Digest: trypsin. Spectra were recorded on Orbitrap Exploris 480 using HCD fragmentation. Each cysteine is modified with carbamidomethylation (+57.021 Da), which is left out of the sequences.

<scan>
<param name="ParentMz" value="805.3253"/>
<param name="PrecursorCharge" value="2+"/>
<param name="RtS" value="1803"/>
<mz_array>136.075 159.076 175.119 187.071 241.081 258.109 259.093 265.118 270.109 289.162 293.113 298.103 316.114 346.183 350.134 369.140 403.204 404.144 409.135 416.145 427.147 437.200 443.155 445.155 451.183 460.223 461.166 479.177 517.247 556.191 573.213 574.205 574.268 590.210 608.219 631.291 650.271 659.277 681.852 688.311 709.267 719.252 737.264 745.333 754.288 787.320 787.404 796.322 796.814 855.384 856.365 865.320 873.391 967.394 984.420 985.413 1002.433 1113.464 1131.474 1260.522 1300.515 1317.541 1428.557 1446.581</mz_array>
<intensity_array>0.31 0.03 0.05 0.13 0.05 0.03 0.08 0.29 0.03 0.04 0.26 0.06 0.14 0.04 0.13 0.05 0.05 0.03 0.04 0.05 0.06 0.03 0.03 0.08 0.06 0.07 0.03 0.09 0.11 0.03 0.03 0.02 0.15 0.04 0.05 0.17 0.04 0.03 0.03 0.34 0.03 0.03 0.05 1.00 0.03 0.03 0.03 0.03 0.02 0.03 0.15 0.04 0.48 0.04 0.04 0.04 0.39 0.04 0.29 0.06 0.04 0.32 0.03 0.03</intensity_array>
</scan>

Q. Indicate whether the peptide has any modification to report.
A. No modifications to list.

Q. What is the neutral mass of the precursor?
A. The m/z less the proton mass (1.00728), all multiplied by 2, is 1608.636 Da.

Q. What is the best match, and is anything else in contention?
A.
  YEGEEEQGGGGGGGGGGR	secure

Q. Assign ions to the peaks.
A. 745.333 y11, 873.391 y12, 1002.433 y13, 688.311 y10, 1317.541 y16, 136.075 imm. Y, 1131.474 y14, 265.118 a2, 293.113 b2, 631.291 y9, 856.365 y12-NH3, 574.268 y8, 316.114 internal EGE, 187.071 internal EG, 350.134 b3, 517.247 y7, 479.177 b4, 259.093 internal EE, 445.155 internal EGEE, 460.223 y6, 451.183 a4, 1260.522 y15, 298.103 internal EGE-H2O, 403.204 y5, 241.081 internal EE-H2O, 608.219 b5, 737.264 b6, 175.119 y1, 346.183 y4, 1113.464 y14-H2O, 985.413 y13-NH3, 289.162 y3, 865.320 b7, 984.420 y13-H2O, 590.210 b5-H2O, 650.271 y16-H2O^2+, 1300.515 y16-NH3, 1446.581 y17, 796.322 p-H2O^2+, 659.277 y16^2+, 159.076 internal EG-CO, 461.166 b4-H2O, 709.267 a6, 437.200 y12^2+, 719.252 b6-H2O, 258.109 internal EQ, 796.814 p-NH3^2+

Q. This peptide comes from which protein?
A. BnaC04g15710D protein (BnaC04g15710D, A0A078FTS7, Brassica napus), residues 28 to 45.

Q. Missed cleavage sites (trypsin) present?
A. None were missed.